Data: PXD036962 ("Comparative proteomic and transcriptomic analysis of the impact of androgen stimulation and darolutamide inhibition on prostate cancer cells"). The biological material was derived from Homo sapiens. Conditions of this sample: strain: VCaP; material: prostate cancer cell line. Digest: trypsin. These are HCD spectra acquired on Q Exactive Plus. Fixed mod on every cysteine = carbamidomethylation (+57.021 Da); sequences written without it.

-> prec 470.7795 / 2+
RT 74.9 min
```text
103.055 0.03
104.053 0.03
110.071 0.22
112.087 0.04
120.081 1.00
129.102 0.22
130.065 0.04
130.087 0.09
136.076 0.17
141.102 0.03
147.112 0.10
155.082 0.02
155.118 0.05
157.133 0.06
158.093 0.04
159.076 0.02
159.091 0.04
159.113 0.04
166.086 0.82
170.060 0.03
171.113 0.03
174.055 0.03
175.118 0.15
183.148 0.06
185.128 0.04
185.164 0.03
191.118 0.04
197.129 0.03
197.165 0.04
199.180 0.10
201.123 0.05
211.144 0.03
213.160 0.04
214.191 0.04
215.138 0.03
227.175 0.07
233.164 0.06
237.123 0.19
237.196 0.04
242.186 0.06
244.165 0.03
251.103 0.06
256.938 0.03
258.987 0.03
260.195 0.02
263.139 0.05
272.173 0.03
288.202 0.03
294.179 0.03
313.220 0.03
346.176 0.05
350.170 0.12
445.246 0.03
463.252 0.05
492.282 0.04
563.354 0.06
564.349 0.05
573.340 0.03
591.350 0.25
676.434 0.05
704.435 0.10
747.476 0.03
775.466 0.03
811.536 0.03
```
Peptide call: KLSYVIAF
Estimated confidence: highly likely
Modified residues: none; Elemental formula: C47H73N9O11; Theoretical neutral mass: 939.5430 Da; Error: +1.6 ppm; Intensity explained: 61%; Bond coverage: 5 of 7; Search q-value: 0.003; Protein: Peptide-N(4)-(N-acetyl-beta-glucosaminyl)asparagine amidase (NGLY1, Q96IV0); Residues: 372-379; Observed mass: 939.544 Da; Termini: one end was not made by the enzyme
What each peak is: 120.081 (immonium F) | 166.086 (y1) | 591.350 (b5) | 237.123 (y2) | 136.076 (immonium Y) | 350.170 (SYV internal) | 704.435 (b6) | 251.103 (SY internal) | 563.354 (a5) | 157.133 (IA-CO internal) | 242.186 (b2) | 463.252 (LSYV internal) | 263.139 (YV internal) | 201.123 (LS internal) | 676.434 (a6) | 185.128 (IA internal) | 214.191 (a2) | 213.160 (VI internal) | 492.282 (b4) | 573.340 (b5-H2O) | 185.164 (VI-CO internal) | 775.466 (b7) | 747.476 (a7)